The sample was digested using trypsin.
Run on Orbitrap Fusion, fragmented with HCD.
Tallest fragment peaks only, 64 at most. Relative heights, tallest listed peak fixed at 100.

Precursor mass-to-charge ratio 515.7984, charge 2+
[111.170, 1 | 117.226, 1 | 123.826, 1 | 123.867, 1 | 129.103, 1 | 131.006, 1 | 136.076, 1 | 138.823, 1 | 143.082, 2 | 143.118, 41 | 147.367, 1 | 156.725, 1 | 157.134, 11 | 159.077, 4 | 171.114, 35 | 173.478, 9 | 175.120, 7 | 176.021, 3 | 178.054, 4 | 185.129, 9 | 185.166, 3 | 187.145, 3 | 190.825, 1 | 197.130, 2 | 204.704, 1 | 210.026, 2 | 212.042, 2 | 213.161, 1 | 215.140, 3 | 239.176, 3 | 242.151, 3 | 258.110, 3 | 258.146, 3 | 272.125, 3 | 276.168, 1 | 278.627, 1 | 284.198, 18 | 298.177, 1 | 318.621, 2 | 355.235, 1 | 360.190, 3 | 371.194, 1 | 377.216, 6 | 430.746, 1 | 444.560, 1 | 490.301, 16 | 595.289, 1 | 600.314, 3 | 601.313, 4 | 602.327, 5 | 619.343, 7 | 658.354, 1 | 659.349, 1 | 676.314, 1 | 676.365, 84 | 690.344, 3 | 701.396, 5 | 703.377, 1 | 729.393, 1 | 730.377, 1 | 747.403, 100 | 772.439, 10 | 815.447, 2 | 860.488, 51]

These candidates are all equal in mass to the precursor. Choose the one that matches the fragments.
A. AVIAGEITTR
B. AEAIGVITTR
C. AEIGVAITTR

Choice A, AVIAGEITTR. Counting the matched b and y ions gives 12 for A, 5 for B and 5 for C.

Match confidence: almost certain
Fragment assignments:
a2+ 143.118
internal IA-CO 157.134
b2+ 171.114
y1+ 175.120
internal IA 185.129
internal VI-CO 185.166
internal IT-CO 187.145
internal IT-H2O 197.130
internal VI 213.161
internal IT 215.140
internal IAG 242.151
internal AGE 258.110
y2+ 276.168
b3+ 284.198
b4+ 355.235
y3-NH3+ 360.190
internal IAGE 371.194
y3+ 377.216
y8++ 430.746
y4+ 490.301
y5+ 619.343
y6-H2O+ 658.354
y6+ 676.365
y7-H2O+ 729.393
y7-NH3+ 730.377
y7+ 747.403
y8+ 860.488